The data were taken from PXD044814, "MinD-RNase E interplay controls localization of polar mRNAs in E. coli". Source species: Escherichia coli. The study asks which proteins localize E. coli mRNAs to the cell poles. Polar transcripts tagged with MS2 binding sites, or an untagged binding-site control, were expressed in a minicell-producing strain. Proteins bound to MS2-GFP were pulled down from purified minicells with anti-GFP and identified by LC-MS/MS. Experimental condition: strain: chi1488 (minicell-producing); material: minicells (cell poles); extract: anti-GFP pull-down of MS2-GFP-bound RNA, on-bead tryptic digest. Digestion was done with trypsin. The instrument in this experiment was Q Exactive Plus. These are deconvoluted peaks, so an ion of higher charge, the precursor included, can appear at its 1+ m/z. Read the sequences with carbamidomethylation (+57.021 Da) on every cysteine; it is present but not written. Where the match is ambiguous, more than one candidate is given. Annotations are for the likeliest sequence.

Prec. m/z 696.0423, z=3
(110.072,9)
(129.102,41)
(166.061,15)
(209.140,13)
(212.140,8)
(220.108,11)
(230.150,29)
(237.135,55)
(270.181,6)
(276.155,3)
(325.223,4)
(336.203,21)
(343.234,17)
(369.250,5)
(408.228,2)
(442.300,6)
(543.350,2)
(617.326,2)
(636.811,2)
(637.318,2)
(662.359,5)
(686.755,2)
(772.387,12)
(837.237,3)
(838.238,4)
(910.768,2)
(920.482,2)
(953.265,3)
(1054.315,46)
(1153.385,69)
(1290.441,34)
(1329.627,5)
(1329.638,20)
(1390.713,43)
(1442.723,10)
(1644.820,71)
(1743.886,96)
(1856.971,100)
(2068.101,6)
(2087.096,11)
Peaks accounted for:
276.155  y2
617.326  y5
636.811  y11^2
1329.638  y12
1442.723  y13
772.387  y14^2
1644.820  y15
1743.886  y16
1856.971  y17
662.359  y18^3
230.150  b2
343.234  b3
442.300  b4
543.350  b5
129.102  y1-18
920.482  y17-17^2
212.140  b2-18
325.223  b3-18
637.318  y11^2 M+1
Match: TKIVTTLGPATDRDNNLEK
ID confidence: 0.99
Close rivals: none
Modified residues: none; Chemical formula: C88H152N26O32; Calculated mass: 2085.1066 Da; Precursor mass error: -0.7 ppm; Bonds covered: 10 of 18; Protein match: Pyruvate kinase II (pykA, P21599); Position in protein: 8-26; Observed mass: 2085.105 Da